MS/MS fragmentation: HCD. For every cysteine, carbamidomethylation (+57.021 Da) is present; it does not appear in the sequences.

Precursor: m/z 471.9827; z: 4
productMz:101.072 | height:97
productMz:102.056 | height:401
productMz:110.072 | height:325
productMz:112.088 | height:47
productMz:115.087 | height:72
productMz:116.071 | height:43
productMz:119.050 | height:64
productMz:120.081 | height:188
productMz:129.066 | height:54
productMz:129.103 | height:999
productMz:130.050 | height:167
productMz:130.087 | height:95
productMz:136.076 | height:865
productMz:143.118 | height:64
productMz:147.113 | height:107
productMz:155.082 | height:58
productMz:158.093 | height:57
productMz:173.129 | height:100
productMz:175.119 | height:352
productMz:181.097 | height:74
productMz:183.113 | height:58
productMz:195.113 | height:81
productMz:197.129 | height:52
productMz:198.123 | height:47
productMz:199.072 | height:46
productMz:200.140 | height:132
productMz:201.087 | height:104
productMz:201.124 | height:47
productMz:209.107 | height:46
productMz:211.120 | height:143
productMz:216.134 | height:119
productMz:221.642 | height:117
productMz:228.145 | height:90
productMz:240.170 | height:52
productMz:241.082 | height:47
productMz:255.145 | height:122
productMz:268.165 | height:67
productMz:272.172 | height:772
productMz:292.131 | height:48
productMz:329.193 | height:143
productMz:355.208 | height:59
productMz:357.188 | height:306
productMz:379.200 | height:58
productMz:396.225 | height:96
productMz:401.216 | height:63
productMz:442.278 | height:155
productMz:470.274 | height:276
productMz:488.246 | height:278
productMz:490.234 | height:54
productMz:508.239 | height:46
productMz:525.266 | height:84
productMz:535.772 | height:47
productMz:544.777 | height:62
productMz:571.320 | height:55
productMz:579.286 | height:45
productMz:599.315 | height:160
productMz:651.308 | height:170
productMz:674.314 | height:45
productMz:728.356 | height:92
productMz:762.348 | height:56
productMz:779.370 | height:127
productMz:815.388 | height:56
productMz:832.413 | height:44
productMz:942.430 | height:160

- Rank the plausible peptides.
  ARELEESKYQYSEPR
Match probability: 99%

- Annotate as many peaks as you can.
  Imm-Q: 101.072
Imm-E: 102.056
Imm-R-NH3: 112.088
Imm-Y: 136.076
y1-NH3: 158.093
y1: 175.119
int(SK-H2O): 198.123
b2-NH3: 211.120
int(SK): 216.134
b2: 228.145
y2-NH3: 255.145
y2: 272.172
int(YQ): 292.131
a3: 329.193
b3: 357.188
int(SKY): 379.200
y3: 401.216
a4: 442.278
b4: 470.274
y4: 488.246
int(ESKY): 508.239
y8^2: 535.772
b9-H2O^2: 544.777
a5: 571.320
y9^2: 579.286
b5: 599.315
y5: 651.308
b6: 728.356
y6-NH3: 762.348
y6: 779.370
b7: 815.388
y7: 942.430